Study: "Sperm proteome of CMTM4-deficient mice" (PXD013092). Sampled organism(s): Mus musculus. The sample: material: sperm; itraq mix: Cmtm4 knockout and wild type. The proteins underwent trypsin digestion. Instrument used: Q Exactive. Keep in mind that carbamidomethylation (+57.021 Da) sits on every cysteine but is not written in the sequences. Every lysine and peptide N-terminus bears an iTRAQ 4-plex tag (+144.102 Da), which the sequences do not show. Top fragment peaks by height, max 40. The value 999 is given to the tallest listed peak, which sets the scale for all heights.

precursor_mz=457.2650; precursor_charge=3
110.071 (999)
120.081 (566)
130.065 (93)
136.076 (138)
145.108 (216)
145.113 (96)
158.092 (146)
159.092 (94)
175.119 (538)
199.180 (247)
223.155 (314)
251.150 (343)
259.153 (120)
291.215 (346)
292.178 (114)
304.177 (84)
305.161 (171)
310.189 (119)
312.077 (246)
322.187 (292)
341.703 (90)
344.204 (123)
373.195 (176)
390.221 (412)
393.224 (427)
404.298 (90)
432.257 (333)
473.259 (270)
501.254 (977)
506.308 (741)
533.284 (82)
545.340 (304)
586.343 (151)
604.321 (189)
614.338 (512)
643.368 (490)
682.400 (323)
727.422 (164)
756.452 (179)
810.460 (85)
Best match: NNQLLHLAFR, 99%
Modified residues: only the fixed ones | Calculated monoisotopic mass: 1368.7748 Da | Share of listed intensity explained: 69% | Backbone bonds with an ion: 9 of 9 | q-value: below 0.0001 | Taxon: Mus musculus | Precursor neutral mass: 1368.773 Da
Fragment assignments: imm(H) (110.071) | imm(F) (120.081) | tag ion (145.108) | y(1)-NH3 (158.092) | y(1) (175.119) | int LH-CO (223.155) | int LH (251.150) | b(1) (259.153) | y(2)-H2O (304.177) | y(2)-NH3 (305.161) | y(2) (322.187) | b(2) (373.195) | y(3) (393.224) | a(3) (473.259) | b(3) (501.254) | y(4) (506.308) | a(4) (586.343) | b(4) (614.338) | y(5) (643.368) | b(5) (727.422) | y(6) (756.452)